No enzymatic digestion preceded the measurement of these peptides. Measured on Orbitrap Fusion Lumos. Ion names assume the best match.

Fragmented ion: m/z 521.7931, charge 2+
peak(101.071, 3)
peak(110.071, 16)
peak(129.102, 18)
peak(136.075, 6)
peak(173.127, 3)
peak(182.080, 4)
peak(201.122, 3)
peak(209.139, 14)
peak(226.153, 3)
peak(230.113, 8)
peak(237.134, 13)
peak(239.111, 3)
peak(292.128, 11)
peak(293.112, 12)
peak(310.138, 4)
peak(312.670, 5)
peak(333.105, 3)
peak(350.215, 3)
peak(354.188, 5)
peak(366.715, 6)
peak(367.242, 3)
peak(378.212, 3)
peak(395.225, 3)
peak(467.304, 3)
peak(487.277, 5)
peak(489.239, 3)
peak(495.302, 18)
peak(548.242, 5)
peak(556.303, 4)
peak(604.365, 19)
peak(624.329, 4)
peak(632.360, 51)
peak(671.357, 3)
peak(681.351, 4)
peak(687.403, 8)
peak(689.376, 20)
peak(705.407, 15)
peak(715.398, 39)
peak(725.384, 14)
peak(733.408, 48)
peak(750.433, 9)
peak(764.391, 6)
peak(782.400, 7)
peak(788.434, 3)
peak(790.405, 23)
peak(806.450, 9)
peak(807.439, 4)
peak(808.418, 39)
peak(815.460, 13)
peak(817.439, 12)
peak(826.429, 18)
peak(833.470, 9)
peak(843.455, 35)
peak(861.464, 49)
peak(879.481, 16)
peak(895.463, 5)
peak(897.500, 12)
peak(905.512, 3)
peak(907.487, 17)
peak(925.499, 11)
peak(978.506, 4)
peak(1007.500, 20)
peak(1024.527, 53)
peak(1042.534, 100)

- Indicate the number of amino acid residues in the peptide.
  Length: 9 residues.

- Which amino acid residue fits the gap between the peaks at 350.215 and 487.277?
  A gap of 137.062 fits histidine (H), residue mass 137.059.

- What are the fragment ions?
  556.303 y5; 806.450 y7 +IH; 905.512 y8 +V; 237.134 b2 +HV; 350.215 b3 +I; 487.277 b4 +H; 624.329 b5 +H; 312.670 b5++; 725.384 b6 +T; 826.429 b7 +T; 925.499 b8 +V; 788.434 y7-H2O; 354.188 b6-H2O++; 808.418 b7-H2O; 907.487 b8-H2O; 209.139 a2; 897.500 a8; 110.071 immonium H

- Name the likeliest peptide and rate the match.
  HVIHHTTVV, 0.99

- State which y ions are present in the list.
  y5, y7 and y8.